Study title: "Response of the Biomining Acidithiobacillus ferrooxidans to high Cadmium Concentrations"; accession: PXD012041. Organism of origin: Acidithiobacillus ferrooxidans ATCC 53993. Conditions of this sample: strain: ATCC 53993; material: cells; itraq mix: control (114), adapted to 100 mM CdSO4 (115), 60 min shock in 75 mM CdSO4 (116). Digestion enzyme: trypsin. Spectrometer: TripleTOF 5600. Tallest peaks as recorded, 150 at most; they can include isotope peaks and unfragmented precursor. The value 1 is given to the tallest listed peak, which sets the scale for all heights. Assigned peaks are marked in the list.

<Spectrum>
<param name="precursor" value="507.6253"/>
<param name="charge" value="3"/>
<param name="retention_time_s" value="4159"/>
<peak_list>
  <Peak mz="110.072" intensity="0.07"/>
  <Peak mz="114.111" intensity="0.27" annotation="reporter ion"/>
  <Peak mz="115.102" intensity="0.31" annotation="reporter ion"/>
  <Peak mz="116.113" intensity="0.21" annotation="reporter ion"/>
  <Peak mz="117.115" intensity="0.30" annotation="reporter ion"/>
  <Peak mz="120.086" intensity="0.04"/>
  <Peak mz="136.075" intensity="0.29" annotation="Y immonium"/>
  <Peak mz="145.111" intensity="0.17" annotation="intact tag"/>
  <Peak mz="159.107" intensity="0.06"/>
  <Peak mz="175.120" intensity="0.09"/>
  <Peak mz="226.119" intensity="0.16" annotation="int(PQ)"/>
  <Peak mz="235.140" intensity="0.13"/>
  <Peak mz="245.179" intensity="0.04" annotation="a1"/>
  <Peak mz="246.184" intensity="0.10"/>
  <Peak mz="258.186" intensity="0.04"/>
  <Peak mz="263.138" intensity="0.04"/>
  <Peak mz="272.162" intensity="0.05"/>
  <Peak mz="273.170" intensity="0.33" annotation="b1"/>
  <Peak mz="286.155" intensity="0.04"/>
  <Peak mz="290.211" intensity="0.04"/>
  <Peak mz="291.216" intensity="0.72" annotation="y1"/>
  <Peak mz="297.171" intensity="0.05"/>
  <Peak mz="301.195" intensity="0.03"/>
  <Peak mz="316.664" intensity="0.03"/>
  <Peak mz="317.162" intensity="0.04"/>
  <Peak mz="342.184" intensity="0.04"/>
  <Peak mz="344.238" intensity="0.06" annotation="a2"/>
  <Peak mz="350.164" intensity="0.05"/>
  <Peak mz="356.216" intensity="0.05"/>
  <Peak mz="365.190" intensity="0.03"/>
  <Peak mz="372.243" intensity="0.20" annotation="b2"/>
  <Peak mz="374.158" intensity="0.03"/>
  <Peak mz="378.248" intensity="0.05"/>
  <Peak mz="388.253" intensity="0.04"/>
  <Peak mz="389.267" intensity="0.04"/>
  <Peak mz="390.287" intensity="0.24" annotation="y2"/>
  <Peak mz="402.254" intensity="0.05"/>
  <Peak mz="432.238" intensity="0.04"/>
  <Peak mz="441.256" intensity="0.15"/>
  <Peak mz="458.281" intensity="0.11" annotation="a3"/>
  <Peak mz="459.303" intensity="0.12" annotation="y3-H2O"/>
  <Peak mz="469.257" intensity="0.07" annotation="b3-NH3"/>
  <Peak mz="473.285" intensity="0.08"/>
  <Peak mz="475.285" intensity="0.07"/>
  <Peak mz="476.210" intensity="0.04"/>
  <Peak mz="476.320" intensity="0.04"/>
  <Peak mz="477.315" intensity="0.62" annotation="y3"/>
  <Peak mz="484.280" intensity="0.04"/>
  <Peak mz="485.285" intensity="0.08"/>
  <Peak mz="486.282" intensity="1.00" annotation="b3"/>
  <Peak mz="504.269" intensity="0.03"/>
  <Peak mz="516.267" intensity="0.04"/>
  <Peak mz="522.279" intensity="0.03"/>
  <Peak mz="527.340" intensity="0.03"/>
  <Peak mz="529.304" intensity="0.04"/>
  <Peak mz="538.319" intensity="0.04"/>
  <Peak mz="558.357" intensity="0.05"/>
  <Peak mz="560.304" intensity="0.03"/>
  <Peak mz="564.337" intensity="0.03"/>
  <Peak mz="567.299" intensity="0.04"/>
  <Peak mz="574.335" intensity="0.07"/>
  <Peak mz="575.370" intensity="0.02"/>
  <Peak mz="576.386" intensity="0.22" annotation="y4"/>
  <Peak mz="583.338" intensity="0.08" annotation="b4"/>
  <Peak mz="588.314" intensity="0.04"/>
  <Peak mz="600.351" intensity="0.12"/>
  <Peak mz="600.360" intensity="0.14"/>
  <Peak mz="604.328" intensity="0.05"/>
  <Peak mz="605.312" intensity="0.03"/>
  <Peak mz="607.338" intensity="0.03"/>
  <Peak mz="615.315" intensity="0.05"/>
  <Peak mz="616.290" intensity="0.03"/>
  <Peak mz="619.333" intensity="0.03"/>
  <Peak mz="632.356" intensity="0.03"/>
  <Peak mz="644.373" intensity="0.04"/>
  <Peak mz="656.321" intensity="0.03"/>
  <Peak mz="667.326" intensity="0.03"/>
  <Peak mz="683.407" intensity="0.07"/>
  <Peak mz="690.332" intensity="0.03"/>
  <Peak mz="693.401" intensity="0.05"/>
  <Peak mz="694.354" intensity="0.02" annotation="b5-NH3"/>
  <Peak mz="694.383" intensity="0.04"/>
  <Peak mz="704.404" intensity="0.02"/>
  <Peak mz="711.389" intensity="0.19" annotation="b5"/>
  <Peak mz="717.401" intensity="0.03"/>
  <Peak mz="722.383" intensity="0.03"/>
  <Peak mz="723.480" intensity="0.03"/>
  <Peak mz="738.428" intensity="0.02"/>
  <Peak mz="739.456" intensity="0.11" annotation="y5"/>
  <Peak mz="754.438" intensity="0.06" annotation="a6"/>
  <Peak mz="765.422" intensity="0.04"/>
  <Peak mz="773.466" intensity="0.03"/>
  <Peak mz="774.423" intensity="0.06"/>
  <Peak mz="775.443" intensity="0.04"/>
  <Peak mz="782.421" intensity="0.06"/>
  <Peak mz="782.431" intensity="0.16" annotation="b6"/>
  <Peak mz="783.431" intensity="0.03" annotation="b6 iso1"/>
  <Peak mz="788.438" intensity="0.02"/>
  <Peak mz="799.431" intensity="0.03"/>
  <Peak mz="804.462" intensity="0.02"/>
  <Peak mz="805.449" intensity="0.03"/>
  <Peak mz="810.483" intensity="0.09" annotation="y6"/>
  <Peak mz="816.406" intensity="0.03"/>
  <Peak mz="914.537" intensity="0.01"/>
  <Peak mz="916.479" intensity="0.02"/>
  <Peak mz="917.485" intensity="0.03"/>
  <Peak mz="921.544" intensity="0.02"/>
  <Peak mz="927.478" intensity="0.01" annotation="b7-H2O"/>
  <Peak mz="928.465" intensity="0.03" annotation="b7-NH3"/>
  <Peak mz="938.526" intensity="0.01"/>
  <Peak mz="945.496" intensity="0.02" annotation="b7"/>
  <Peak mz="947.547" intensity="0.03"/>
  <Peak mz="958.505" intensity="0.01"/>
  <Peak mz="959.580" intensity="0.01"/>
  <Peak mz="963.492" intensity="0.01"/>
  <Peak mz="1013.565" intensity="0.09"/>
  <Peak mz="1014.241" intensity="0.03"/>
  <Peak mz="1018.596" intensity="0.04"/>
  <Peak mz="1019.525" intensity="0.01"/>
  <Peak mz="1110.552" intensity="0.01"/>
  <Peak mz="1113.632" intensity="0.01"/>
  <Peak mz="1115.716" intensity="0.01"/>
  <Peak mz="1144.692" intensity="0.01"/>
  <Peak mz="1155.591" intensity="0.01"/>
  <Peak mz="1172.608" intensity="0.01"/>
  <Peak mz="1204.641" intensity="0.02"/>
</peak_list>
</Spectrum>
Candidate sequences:
1) (+144.10)-QVNPQAYVSVK(+144.10): firm, 99%
Modifications: an iTRAQ 4-plex tag on the N-terminus and an iTRAQ 4-plex tag on K11
Monoisotopic mass: 1519.8602 Da
Taxon: Acidithiobacillus ferrooxidans
Precursor neutral mass: 1519.854 Da